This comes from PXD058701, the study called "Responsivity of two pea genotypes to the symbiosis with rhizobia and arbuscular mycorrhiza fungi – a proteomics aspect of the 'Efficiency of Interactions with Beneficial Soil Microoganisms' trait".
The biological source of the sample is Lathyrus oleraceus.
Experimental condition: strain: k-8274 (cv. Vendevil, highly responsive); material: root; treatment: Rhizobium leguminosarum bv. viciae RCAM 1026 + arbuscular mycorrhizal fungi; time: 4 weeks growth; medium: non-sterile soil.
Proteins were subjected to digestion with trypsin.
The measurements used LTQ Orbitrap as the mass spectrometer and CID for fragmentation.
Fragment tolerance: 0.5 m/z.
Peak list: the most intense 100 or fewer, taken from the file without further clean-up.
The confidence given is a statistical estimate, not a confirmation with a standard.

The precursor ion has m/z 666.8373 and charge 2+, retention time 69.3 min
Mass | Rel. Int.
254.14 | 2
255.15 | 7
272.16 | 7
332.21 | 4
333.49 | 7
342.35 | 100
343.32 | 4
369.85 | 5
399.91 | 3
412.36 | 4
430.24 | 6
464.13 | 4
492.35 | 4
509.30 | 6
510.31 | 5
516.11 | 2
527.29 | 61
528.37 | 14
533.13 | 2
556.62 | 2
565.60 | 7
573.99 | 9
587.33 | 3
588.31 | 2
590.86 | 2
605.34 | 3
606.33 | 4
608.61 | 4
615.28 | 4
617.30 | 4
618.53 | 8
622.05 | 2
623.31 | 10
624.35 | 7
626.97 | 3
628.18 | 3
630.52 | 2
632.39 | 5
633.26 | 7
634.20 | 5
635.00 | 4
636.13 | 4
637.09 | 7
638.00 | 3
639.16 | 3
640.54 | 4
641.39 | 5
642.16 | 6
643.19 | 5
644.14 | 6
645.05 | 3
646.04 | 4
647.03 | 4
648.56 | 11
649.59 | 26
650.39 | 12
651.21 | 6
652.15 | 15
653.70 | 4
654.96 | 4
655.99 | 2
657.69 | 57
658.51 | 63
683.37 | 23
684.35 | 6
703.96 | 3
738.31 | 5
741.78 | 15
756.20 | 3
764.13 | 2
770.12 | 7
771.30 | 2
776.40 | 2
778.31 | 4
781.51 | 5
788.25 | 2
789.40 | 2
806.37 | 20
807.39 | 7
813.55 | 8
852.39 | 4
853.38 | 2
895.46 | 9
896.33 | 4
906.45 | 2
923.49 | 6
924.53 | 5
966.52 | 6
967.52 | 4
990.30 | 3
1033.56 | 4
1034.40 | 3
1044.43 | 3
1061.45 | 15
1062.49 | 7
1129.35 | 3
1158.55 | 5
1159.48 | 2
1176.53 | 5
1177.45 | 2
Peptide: VSYANDRPSAPR (99%)
PTMs: none
Elemental formula: C56H89N19O19
Matched intensity: 47%
Bonds covered: 6 of 11
From protein: Glycine-rich RNA-binding protein (KIW84_052975, P93486)
Residues the ladder does not order: V1-S2, Y3-D6, S9-A10
Interpreted peaks: 254.14 -> y2-H2O, 255.15 -> y2-NH3, 272.16 -> y2, 332.21 -> b3-H2O, 342.35 -> y6^2, 430.24 -> y4, 509.30 -> y5-H2O, 527.29 -> y5, 528.37 -> y5 iso1, 573.99 -> y10^2, 633.26 -> b6-NH3, 657.69 -> precursor-H2O^2, 683.37 -> y6, 684.35 -> y6 iso1, 789.40 -> b7-NH3, 806.37 -> b7, 807.39 -> b7 iso1, 895.46 -> y8-NH3, 896.33 -> y8-NH3 iso1, 1044.43 -> b10-NH3, 1061.45 -> b10, 1062.49 -> b10 iso1, 1158.55 -> b11, 1159.48 -> b11 iso1